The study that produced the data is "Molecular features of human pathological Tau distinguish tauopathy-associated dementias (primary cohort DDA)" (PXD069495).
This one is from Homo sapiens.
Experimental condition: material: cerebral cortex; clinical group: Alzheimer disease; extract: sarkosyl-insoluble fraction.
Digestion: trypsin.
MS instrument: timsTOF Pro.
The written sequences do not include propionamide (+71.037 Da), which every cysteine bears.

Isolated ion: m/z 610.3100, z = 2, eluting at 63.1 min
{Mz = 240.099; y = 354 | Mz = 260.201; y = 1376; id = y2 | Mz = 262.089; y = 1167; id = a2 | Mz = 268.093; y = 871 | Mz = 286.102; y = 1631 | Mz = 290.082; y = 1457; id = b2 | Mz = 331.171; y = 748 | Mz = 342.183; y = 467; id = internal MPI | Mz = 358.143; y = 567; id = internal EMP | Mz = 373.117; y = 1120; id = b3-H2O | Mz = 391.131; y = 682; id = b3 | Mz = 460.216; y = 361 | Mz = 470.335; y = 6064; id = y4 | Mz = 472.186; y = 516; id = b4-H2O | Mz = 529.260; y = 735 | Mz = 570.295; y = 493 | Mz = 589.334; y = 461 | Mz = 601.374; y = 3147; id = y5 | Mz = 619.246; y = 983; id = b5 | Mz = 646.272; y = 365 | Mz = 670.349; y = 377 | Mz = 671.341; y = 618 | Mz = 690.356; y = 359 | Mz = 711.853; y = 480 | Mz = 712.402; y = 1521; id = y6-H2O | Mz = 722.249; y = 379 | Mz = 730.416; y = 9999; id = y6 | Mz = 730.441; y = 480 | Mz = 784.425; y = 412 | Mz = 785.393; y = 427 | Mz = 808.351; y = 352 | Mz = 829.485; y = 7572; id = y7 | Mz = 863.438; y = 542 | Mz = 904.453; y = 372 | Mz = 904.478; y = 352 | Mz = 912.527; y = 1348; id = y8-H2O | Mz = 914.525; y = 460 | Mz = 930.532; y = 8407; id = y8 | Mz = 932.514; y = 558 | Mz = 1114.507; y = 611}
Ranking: {"DCTVEMPILK": "very high, 99%"}
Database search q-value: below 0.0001
Neutral mass: 1218.605 Da
Order not shown by the fragments: D1-C2, P7-I8, L9-K10